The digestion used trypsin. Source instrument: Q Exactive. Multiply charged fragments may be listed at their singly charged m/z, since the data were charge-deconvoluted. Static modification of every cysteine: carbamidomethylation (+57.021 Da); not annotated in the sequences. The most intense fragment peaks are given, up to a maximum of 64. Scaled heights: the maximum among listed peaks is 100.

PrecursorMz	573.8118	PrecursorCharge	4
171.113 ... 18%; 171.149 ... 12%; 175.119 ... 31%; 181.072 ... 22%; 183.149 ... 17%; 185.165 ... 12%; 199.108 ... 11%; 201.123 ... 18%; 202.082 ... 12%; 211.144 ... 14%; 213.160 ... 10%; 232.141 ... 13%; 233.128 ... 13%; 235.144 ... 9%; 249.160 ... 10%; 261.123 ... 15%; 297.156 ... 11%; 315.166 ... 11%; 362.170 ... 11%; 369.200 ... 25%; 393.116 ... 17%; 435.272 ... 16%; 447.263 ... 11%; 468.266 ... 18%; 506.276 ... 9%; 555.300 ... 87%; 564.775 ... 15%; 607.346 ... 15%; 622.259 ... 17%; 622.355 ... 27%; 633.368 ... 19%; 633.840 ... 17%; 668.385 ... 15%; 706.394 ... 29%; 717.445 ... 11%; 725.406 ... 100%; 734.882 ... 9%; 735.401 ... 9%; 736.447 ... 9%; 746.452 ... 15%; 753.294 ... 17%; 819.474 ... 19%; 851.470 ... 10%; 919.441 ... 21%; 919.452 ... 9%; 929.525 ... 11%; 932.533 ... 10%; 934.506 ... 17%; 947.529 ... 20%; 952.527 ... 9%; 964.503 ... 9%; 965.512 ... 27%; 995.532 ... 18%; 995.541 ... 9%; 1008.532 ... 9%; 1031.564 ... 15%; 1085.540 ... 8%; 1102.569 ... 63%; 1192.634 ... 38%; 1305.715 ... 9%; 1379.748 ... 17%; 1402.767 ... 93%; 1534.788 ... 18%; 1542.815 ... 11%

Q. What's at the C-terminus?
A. Arginine (R).

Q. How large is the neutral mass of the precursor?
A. A neutral mass of 2291.218 Da follows from (m/z − 1.00728) × 4.

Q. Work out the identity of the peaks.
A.
175.119,y1
232.141,y2
369.200,y3
468.266,y4
555.300,y5
668.385,y6
725.406,y7
995.541,y11
1534.788,y16
199.108,b2
362.170,b3
952.527,b9
734.882,b15++
171.113,a2
435.272,ALIH internal
447.263,YVAL internal

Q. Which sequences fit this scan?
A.
  TPYVALIHGITMGGGVGLSVHGR (prob. 99%)

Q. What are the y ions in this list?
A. y1, y2, y3, y4, y5, y6, y7, y11 and y16.

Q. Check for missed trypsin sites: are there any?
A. No.

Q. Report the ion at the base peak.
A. m/z 725.406 is labelled y7, which refers to the last 7 residues (GLSVHGR), charge 1+.

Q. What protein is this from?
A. 3-hydroxyisobutyryl-CoA hydrolase, mitochondrial (NEMVEDRAFT_v1g158887, A7RHZ5), residues 133 to 155.